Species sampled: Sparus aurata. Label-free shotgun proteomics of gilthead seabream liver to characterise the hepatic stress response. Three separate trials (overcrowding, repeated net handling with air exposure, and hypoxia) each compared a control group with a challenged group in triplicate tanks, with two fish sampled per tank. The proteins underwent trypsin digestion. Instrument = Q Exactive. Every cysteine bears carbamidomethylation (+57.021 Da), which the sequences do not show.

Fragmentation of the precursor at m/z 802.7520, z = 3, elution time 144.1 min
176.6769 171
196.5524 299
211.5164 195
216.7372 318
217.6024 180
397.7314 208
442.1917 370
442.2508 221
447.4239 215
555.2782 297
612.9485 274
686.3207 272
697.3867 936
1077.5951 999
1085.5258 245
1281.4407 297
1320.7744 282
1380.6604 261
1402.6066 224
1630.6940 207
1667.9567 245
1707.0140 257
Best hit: SDPAALMASLQLMPSPVPNPEIK, probable
Modifications: none | Calculated monoisotopic mass: 2405.2335 Da | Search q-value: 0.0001 | Protein: Aldehyde dehydrogenase 1 family, member A2 (ALDH1A2, A0A671YRC6) | Residues: 14-36 | Protein's organism: Sparus aurata | Observed mass: 2405.234 Da
Peak annotations: y10 (1077.5951), y6 (697.3867), b5 (442.1917), b6 (555.2782), b7 (686.3207), b11 (1085.5258)